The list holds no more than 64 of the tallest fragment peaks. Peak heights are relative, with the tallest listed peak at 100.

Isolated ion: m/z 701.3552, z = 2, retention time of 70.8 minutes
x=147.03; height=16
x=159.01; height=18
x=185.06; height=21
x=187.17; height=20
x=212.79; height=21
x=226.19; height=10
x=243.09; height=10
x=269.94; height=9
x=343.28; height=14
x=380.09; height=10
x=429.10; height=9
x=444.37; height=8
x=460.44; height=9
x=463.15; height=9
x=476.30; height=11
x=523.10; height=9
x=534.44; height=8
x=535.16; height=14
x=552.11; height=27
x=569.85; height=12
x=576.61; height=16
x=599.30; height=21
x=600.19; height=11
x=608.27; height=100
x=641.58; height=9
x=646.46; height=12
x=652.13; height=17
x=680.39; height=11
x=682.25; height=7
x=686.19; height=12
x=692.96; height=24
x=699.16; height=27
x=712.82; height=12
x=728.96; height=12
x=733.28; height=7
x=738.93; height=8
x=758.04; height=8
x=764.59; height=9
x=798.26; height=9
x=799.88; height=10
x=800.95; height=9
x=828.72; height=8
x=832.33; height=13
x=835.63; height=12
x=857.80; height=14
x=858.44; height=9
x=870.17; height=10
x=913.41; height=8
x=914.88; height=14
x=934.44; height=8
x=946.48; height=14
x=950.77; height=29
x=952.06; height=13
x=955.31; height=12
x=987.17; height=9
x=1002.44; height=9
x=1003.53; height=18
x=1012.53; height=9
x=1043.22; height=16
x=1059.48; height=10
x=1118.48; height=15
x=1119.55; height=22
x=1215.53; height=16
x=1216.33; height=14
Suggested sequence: VSPDGNWGILTDK
Probability correct: 99%
Modified residues: none | Matched intensity: 29% | Bonds covered: 7 of 12 | Order not shown by the fragments: V1-S2, W7-I9, L10-D12
Identified fragments:
x=147.03; height=16; label=y1
x=159.01; height=18; label=?
x=185.06; height=21; label=?
x=187.17; height=20; label=b2
x=212.79; height=21; label=?
x=226.19; height=10; label=?
x=243.09; height=10; label=?
x=269.94; height=9; label=?
x=343.28; height=14; label=?
x=380.09; height=10; label=?
x=429.10; height=9; label=?
x=444.37; height=8; label=?
x=460.44; height=9; label=?
x=463.15; height=9; label=?
x=476.30; height=11; label=y4
x=523.10; height=9; label=?
x=534.44; height=8; label=?
x=535.16; height=14; label=?
x=552.11; height=27; label=b6-H2O
x=569.85; height=12; label=?
x=576.61; height=16; label=?
x=599.30; height=21; label=?
x=600.19; height=11; label=?
x=608.27; height=100; label=y11^2+
x=641.58; height=9; label=?
x=646.46; height=12; label=?
x=652.13; height=17; label=?
x=680.39; height=11; label=?
x=682.25; height=7; label=?
x=686.19; height=12; label=?
x=692.96; height=24; label=?
x=699.16; height=27; label=?
x=712.82; height=12; label=?
x=728.96; height=12; label=?
x=733.28; height=7; label=?
x=738.93; height=8; label=?
x=758.04; height=8; label=?
x=764.59; height=9; label=?
x=798.26; height=9; label=?
x=799.88; height=10; label=?
x=800.95; height=9; label=?
x=828.72; height=8; label=?
x=832.33; height=13; label=y7
x=835.63; height=12; label=?
x=857.80; height=14; label=?
x=858.44; height=9; label=?
x=870.17; height=10; label=?
x=913.41; height=8; label=?
x=914.88; height=14; label=?
x=934.44; height=8; label=?
x=946.48; height=14; label=y8
x=950.77; height=29; label=?
x=952.06; height=13; label=?
x=955.31; height=12; label=?
x=987.17; height=9; label=?
x=1002.44; height=9; label=?
x=1003.53; height=18; label=y9
x=1012.53; height=9; label=?
x=1043.22; height=16; label=?
x=1059.48; height=10; label=?
x=1118.48; height=15; label=y10
x=1119.55; height=22; label=?
x=1215.53; height=16; label=y11
x=1216.33; height=14; label=y11 isotope

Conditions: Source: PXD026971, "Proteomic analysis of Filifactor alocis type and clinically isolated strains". Species: Filifactor alocis. Recorded for this sample: material: cells; medium: fastidious anaerobe agar; time: 3 days; extract: tryptic digest (PreOmics iST). Proteolysis was carried out with trypsin. Data were collected with HCD fragmentation on Orbitrap Fusion. Expect fragment mass errors of up to 0.5 m/z.